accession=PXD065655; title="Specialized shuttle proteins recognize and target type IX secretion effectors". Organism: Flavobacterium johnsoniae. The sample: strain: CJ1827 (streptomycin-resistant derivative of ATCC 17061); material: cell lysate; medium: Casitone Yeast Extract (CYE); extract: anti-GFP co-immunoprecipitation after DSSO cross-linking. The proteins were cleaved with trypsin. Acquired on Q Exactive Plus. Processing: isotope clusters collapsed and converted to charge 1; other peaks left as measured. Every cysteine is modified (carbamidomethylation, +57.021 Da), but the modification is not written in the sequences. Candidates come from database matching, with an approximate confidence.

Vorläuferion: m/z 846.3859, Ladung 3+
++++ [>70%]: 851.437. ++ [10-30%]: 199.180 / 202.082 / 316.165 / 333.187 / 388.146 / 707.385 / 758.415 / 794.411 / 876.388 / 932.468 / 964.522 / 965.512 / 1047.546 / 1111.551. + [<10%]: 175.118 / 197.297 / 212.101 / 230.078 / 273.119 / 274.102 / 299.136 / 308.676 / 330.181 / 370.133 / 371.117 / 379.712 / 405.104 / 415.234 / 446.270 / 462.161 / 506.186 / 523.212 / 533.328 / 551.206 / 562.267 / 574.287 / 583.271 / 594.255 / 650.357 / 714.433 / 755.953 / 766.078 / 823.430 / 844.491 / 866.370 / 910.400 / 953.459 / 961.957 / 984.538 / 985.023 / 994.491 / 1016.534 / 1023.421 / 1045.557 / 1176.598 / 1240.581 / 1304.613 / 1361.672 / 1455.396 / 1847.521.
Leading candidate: NSADYPAFVM(+15.99)ANEM(+15.99)LGSGGFLSAR (0.99)
Modified residues: oxidation on M10 and oxidation on M14 | Monoisotopic mass: 2536.1363 Da | Precursor error: -0.2 ppm | Intensity explained: 60% | Bond coverage: 15 of 23 | Source protein: Zinc protease (SAMN05444388_1068, A0A1M5PRW3) | Residues: 760-783 | Stretches of unproven order: N1-S2, P6-F8, V9-N12, G19-F20, S22-A23
Peak assignments: [(175.118, "y1"), (202.082, "b2"), (273.119, "b3"), (274.102, "internal SAD"), (316.165, "y3-NH3"), (333.187, "y3"), (370.133, "b4-H2O"), (371.117, "b4-NH3"), (388.146, "b4"), (415.234, "internal PAFV"), (446.270, "y4"), (462.161, "internal M(+15.99)ANE"), (523.212, "a5"), (551.206, "b5"), (562.267, "internal PAFVM(+15.99)"), (650.357, "y6"), (707.385, "y7"), (794.411, "y8"), (851.437, "y9"), (866.370, "b8"), (964.522, "y10"), (1111.551, "y11"), (1176.598, "y12-CH4SO"), (1240.581, "y12"), (1361.672, "y14-CH4SO")]